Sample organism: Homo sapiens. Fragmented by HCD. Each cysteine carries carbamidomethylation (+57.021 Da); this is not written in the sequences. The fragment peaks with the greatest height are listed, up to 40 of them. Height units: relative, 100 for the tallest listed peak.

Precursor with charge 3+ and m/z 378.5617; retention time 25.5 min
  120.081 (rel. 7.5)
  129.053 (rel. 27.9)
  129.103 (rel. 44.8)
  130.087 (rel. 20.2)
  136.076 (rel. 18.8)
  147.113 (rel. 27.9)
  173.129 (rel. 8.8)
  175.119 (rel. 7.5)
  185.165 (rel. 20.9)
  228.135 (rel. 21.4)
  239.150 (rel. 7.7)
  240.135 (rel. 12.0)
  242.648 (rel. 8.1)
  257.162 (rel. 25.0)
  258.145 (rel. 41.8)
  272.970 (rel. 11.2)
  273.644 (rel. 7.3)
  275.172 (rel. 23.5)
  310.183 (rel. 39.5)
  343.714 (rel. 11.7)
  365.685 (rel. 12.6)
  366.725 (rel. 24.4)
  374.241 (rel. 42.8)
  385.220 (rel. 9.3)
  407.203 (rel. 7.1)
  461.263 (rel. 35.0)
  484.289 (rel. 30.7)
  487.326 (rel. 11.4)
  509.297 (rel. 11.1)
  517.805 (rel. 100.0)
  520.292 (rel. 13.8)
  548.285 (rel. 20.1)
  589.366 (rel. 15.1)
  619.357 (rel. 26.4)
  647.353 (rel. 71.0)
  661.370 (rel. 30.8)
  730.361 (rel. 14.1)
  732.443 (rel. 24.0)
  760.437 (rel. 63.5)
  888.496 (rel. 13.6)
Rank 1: VIRDYLVQK, probability 99%
Molecular formula: C52H88N14O14
Monoisotopic mass: 1132.6604 Da
Share of listed intensity explained: 72%
Cleavages seen: 7 of 8
Source protein: Vacuolar protein sorting-associated protein 11 homolog (VPS11, Q9H270)
Species: Homo sapiens
Fragment annotation:
129.10	y1-H2O
130.09	y1-NH3
136.08	immonium Y
147.11	y1
185.17	a2
228.14	int. VQ
242.65	b4(2+)
257.16	y2-H2O
258.15	y2-NH3
275.17	y2
374.24	y3
385.22	int. IRD
461.26	y7(2+)
484.29	b4
487.33	y4
509.30	y8-NH3(2+)
517.81	y8(2+)
548.29	int. IRDY
619.36	a5
647.35	b5
732.44	a6
760.44	b6